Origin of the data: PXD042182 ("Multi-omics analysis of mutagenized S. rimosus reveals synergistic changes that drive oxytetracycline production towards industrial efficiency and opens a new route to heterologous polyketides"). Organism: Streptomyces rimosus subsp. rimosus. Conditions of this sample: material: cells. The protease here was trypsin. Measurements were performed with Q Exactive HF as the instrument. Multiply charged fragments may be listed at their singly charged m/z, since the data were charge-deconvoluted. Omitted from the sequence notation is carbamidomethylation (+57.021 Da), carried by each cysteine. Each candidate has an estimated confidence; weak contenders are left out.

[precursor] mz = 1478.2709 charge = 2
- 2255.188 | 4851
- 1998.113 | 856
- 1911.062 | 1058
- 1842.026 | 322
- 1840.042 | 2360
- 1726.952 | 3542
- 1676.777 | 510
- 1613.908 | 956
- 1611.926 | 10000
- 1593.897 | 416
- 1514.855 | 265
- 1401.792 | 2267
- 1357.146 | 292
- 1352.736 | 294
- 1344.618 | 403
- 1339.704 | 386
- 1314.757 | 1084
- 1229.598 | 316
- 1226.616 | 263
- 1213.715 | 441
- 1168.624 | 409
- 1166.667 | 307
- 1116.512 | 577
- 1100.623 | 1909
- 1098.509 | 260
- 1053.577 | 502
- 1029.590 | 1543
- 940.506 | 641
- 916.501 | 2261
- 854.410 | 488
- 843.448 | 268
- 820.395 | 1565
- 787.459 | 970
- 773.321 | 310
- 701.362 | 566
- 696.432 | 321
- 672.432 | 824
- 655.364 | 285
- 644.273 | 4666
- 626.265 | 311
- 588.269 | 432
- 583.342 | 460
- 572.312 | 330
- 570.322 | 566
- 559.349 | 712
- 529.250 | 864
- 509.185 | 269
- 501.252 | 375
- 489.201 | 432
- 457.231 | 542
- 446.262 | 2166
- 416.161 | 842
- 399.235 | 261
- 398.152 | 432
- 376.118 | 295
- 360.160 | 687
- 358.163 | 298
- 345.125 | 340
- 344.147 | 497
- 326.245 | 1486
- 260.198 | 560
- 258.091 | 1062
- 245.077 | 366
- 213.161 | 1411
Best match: VLLMDEPCSALDPISTLAIEDLIGELK - 0.99
Modifications: only the fixed ones
Molecular formula: C130H219N29O44S2
Mass error: +1.4 ppm
Intensity explained: 80%
Organism: Streptomyces rimosus
Order taken from the database: V1-L2, M4-D5, P7-C8, P13-I14, G24-E25, L26-K27
Marked peaks:
mz,ion
213.161,b2
245.077,internal DE
258.091,internal PC
260.198,y2
326.245,b3
345.125,internal PCS
358.163,internal IED
360.160,internal LMD
376.118,internal MDE
416.161,internal PCSA
446.262,y4
489.201,internal LMDE
529.250,internal PCSAL
559.349,y5
572.312,b5
644.273,internal PCSALD
672.432,y6
701.362,b6
787.459,y7
916.501,y8
1029.590,y9
1098.509,b10-H2O
1100.623,y10
1116.512,b10
1213.715,y11
1229.598,b11
1314.757,y12
1344.618,b12
1401.792,y13
1611.926,y15
1726.952,y16
1840.042,y17
1911.062,y18
1998.113,y19
2255.188,y21